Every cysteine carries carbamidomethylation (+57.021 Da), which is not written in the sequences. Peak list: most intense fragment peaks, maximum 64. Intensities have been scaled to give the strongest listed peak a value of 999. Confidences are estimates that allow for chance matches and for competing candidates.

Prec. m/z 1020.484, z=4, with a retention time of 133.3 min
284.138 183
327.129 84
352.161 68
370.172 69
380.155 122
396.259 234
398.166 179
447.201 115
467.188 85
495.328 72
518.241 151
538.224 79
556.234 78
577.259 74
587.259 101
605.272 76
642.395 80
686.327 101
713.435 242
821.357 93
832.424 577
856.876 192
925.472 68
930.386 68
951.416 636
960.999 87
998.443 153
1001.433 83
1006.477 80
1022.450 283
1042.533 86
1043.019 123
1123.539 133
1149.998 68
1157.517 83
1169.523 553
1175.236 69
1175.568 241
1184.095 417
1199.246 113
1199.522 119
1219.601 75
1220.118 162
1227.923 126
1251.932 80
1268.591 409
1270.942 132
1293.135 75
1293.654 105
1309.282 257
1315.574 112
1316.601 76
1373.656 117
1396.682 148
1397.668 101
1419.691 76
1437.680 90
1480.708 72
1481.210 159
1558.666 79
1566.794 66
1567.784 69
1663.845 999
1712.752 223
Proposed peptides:
* GPN[+0.9840]GASAGVAAQHSQCFAPWYASVPGLKVFAPYNSEDAR: 85%
Modifications: deamidation on N3; Bond coverage: 18 of 38; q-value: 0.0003; Stretches of unproven order: G1-G4, S6-A7, G8-H13, S14-C16, P19-W20, S23-V24, G26-L27, P32-N34, S35-R39
Fragment assignments: 1663.845 y15+, 951.416 y8+, 832.424 y15++, 1169.523 y10+, 1184.095 y21++, 1268.591 y11+, 1022.450 y9+, 1175.568 y21-NH3++, 396.259 int PGLK, 1712.752 b18+, 856.876 b18++, 284.138 int PW, 398.166 b5+, 1481.210 y26++ iso1, 998.443 b20++, 518.241 int APWY, 1396.682 y12+, 1227.923 y34+++, 380.155 b5-H2O+, 1199.522 b24-H2O++, 447.201 int PWY, 1397.668 b28-NH3++, 821.357 b17++, 960.999 y18++, 1042.533 y19++, 467.188 b6-H2O+, 327.129 b4+, 642.395 int PGLKVF, 538.224 b7-H2O+, 556.234 b7+, 1316.601 b15-H2O+, 605.272 int PWYAS, 1293.135 y23++, 1219.601 y22++, 577.259 y5+, 1480.708 y26++, 495.328 int PGLKV, 1567.784 y14+ iso1, 370.172 a5+, 1175.236 y32+++, 1149.998 b23-H2O++, 925.472 y17++, 1566.794 y14+

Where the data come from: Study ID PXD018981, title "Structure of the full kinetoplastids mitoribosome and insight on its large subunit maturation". Species in the dataset: Leishmania tarentolae and Trypanosoma cruzi cruzi. The protease used was trypsin. Spectra were acquired on Q Exactive.